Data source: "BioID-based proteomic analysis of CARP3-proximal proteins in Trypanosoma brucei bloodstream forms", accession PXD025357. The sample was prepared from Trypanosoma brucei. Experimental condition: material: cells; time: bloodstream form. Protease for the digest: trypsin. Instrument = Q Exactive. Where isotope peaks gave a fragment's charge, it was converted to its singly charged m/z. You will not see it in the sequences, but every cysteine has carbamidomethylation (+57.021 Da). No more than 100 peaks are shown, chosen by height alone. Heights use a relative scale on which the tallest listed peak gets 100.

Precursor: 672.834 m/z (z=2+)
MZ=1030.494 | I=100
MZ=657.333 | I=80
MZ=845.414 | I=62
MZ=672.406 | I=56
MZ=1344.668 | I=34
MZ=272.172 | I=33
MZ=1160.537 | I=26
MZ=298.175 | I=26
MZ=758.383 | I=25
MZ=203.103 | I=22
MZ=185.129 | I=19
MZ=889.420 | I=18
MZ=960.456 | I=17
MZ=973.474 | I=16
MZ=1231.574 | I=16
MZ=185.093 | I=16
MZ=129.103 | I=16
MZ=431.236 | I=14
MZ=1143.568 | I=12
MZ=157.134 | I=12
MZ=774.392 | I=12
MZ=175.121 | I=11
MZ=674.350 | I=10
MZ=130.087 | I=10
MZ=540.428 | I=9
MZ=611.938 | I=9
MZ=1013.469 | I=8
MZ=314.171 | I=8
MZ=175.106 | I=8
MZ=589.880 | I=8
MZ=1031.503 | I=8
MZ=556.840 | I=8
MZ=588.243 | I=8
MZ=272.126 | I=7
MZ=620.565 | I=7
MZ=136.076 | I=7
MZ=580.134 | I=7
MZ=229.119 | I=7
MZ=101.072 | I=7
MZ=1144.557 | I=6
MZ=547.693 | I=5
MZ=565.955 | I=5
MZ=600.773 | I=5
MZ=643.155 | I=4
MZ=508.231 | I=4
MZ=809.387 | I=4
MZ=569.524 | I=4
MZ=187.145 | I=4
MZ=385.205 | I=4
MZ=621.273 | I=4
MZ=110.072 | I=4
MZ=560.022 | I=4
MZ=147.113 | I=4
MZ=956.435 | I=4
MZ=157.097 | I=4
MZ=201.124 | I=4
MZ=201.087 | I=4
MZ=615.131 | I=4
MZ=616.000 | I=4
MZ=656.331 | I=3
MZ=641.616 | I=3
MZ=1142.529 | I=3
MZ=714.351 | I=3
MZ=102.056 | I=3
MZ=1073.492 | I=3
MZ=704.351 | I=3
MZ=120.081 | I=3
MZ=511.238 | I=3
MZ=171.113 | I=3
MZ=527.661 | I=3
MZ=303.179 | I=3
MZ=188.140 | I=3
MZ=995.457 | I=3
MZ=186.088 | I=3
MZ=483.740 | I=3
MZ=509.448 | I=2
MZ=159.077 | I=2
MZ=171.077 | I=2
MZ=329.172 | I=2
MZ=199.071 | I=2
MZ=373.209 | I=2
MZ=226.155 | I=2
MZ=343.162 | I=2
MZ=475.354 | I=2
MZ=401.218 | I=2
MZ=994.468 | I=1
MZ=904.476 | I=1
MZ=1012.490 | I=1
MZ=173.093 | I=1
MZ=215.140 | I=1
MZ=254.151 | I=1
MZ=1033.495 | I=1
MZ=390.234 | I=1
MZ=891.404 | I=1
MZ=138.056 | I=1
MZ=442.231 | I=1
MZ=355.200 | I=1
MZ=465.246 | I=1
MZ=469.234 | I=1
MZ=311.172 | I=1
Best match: IAEAADMNKEPR, 99%
PTMs: none; Calculated monoisotopic mass: 1343.6503 Da; Cleavages seen: 9 of 11; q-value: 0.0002; Protein: Paraflagellar rod component (Tb10.6k15.0810, Q38A18); Protein positions: 595-606; Organism: Trypanosoma brucei
Explained peaks:
175.121 y1
272.172 y2
401.218 y3
774.392 y6
889.420 y7
960.456 y8
1160.537 y10
1231.574 y11
185.129 b2
314.171 b3
385.205 b4
1073.492 b10
1142.529 y10-H2O
157.134 a2
272.126 int. AEA
343.162 int. AEAA
355.200 int. KEP
102.056 E immonium